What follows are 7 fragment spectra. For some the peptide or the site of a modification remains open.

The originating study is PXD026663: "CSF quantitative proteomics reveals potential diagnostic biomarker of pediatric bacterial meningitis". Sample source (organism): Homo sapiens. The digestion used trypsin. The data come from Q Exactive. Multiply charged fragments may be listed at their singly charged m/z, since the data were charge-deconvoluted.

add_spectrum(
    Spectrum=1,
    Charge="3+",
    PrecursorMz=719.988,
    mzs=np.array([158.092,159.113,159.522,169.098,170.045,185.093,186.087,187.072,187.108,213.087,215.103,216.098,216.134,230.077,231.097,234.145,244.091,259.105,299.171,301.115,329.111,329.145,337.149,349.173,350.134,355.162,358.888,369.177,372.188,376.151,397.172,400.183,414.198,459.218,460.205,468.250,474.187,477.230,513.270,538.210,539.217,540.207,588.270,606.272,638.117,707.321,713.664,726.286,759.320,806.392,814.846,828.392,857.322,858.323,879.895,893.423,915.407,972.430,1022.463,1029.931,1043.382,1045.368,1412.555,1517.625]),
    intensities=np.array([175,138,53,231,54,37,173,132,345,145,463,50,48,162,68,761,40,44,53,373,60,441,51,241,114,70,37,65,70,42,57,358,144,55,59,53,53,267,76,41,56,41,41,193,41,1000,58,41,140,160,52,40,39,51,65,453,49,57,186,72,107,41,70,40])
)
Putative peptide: VDNALQSGNSQESVTEQDSK with a sodium ion in place of a proton (+21.982 Da); the site is not settled
Confidence: good
Lower-ranked matches: none close
Ion assignments: 707.321 (y6), 234.145 (y2), 215.103 (b2), 893.423 (y8), 329.145 (b3), 301.115 (int(DNA)), 400.183 (b4), 187.108 (a2), 477.230 (y4), 349.173 (y3), 606.272 (y5), 158.092 (int(NA-28)), 186.087 (int(NA)), 230.077 (int(DN)), 806.392 (y7), 213.087 (int(TE-18)), 414.198 (int(DNAL)), 759.320 (y14^2), 513.270 (b5), 372.188 (a4), 231.097 (int(TE)), 879.895 (y16^2), 460.205 (y4-17), 972.430 (y18^2), 459.218 (y4-18), 299.171 (int(NAL)), 814.846 (y15-17^2), 216.098 (int(QS)), 915.407 (y17^2), 216.134 (y2-18), 259.105 (int(SGN)), 588.270 (y5-18), 1517.625 (y14), 244.091 (int(QD))

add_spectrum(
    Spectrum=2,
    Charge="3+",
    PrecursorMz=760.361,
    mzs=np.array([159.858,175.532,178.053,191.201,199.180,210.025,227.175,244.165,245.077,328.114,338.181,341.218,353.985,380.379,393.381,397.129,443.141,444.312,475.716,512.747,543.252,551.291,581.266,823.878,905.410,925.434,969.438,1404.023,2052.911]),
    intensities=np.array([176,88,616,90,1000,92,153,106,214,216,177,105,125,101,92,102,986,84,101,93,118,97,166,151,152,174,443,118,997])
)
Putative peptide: unassigned

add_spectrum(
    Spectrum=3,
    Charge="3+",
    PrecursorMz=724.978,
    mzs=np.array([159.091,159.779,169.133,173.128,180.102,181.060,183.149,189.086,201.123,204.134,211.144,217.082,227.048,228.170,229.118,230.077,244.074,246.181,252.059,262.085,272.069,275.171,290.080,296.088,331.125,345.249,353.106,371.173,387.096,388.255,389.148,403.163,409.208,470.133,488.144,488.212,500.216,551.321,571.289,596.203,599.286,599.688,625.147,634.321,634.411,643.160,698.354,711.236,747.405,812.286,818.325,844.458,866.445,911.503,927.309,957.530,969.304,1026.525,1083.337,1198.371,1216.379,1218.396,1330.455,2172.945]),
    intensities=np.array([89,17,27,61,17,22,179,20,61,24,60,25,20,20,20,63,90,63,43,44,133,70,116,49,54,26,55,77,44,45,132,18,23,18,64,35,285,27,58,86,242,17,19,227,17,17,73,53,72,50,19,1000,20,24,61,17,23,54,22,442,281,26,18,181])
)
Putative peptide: EC[+57.0215]DTDGWTNDIPIC[+57.0215]EVVK with a sodium ion in place of a proton (+21.982 Da); the site is not settled
Confidence: tentative
Lower-ranked matches: none close
Ion assignments: 844.458 (y7), 1198.371 (b10-18), 500.216 (int(PIC[+57.0215]E)), 1216.379 (b10), 599.286 (int(PIC[+57.0215]EV)), 634.321 (y5), 183.149 (int(IP-28)), 272.069 (b2-18), 389.148 (int(C[+57.0215]EV)), 290.080 (b2), 159.091 (immonium W), 371.173 (int(PIC[+57.0215])), 698.354 (int(PIC[+57.0215]EVV)), 747.405 (y6), 230.077 (int(ND)), 246.181 (y2), 173.128 (y3^2), 201.123 (int(DI-28)), 211.144 (int(IP)), 331.125 (int(TND)), 262.085 (a2), 345.249 (y3), 217.082 (int(TD)), 969.304 (b8-18), 1083.337 (b9-18), 229.118 (int(DI)), 228.170 (y2-18), 189.086 (int(TD-28)), 625.147 (b5-18), 403.163 (int(IC[+57.0215]E)), 643.160 (b5)

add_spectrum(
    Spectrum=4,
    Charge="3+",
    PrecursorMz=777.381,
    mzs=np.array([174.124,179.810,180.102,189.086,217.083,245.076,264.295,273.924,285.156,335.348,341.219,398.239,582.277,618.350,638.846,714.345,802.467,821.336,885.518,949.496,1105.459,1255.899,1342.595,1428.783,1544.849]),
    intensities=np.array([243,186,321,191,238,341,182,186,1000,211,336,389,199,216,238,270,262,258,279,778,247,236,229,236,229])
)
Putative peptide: [+57.0215]-VQLSNDFDEYIM[+15.9949]AIEQTIK
Confidence: tentative
Lower-ranked matches: none close
Ion assignments: 285.156 (b2), 949.496 (y8), 398.239 (b3), 245.076 (int(DE)), 714.345 (b6), 802.467 (y7), 1105.459 (b9), 217.083 (int(DE-28)), 618.350 (y5), 582.277 (b5-17)

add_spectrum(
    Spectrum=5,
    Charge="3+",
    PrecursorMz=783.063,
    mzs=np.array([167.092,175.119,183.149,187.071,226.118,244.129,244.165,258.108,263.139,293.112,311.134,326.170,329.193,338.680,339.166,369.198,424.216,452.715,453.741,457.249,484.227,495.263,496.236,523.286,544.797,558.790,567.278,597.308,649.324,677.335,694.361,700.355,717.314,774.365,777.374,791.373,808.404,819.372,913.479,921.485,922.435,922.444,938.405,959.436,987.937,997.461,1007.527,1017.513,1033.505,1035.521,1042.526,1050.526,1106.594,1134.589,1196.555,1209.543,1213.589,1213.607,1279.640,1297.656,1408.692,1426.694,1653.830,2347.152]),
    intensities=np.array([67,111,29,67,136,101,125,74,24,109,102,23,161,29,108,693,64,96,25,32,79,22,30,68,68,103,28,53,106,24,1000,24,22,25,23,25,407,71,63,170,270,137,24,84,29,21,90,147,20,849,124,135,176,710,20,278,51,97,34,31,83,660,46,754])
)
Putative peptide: EGAIHREELVYELNPLDH[+57.0215]R
Confidence: fair
Lower-ranked matches: none close
Ion assignments: 694.361 (y5), 1035.521 (b9), 1134.589 (b10), 369.198 (y2), 1426.694 (b12), 808.404 (y6), 922.435 (b8), 1106.594 (a10), 921.485 (y7), 1017.513 (b9-18), 1050.526 (y8), 175.119 (y1), 293.112 (int(YE)), 339.166 (y5-17^2), 649.324 (b11^2), 558.790 (b10-18^2), 452.715 (b8-18^2), 1007.527 (a9), 1408.692 (b12-18), 484.227 (y3), 258.108 (b3), 187.071 (b2), 597.308 (y4), 1213.589 (y9), 1653.830 (b14), 1279.640 (b11-18), 1297.656 (b11), 338.680 (y5-18^2), 791.373 (y6-17), 263.139 (int(VY)), 677.335 (y5-17), 326.170 (int(PLD)), 1196.555 (y9-17), 1033.505 (y8-17)

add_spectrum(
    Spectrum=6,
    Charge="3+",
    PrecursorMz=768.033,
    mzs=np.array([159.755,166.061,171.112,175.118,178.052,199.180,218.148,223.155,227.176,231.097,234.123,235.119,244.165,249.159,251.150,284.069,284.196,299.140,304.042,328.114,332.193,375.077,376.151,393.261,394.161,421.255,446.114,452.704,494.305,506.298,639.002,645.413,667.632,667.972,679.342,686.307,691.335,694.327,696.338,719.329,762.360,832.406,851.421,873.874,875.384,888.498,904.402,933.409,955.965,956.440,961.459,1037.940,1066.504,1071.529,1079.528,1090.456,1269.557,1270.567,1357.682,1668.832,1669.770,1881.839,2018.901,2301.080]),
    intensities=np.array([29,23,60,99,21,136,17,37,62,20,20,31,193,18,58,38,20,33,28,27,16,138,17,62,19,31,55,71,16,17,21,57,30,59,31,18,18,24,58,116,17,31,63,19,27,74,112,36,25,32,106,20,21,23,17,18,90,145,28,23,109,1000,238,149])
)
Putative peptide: AVIHPDYDAASHDQDIMLLR with a sodium ion in place of a proton (+21.982 Da) (unlocalised)
Confidence: tentative
Lower-ranked matches: none close
Ion assignments: 1881.839 (y16), 2018.901 (y17), 199.180 (int(LL-28)), 1669.770 (y14), 175.118 (y1), 888.498 (y7), 393.261 (a4), 227.176 (int(LL)), 171.112 (b2), 696.338 (y12^2), 251.150 (int(IH)), 645.413 (y5), 223.155 (int(IH-28)), 235.119 (int(HP)), 421.255 (b4), 1066.504 (y18^2), 284.196 (b3), 762.360 (p-17^3), 376.151 (int(PDY))

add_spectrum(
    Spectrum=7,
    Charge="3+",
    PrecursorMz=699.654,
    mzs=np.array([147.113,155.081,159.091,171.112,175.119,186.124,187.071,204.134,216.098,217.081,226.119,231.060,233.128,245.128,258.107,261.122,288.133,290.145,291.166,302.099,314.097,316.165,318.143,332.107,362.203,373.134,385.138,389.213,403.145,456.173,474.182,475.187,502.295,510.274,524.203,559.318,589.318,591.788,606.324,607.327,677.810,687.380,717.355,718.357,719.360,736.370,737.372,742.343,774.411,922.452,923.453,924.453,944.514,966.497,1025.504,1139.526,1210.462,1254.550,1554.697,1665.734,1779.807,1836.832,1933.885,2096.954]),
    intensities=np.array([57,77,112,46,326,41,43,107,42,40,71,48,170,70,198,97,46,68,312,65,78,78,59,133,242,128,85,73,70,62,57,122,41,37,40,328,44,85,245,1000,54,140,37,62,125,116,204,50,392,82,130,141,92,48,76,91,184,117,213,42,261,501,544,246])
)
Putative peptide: YPGPQAEGDSEGLSQGLVDR with a sodium ion in place of a proton (+21.982 Da) (unlocalised)
Confidence: good
Lower-ranked matches: none close
Ion assignments: 1933.885 (y19), 1836.832 (y18), 774.411 (y7), 559.318 (y5), 175.119 (y1), 1779.807 (y17), 2096.954 (p), 1554.697 (y15), 258.107 (int(AEG)), 1210.462 (b12), 233.128 (a2), 687.380 (y6), 261.122 (b2), 944.514 (y9), 155.081 (int(PG)), 389.213 (y3), 226.119 (int(PQ)), 290.145 (y2), 318.143 (b3), 677.810 (y13^2), 171.112 (int(GL)), 187.071 (int(EG)), 1665.734 (y16-17), 216.098 (int(SQ)), 502.295 (y4), 217.081 (int(SE))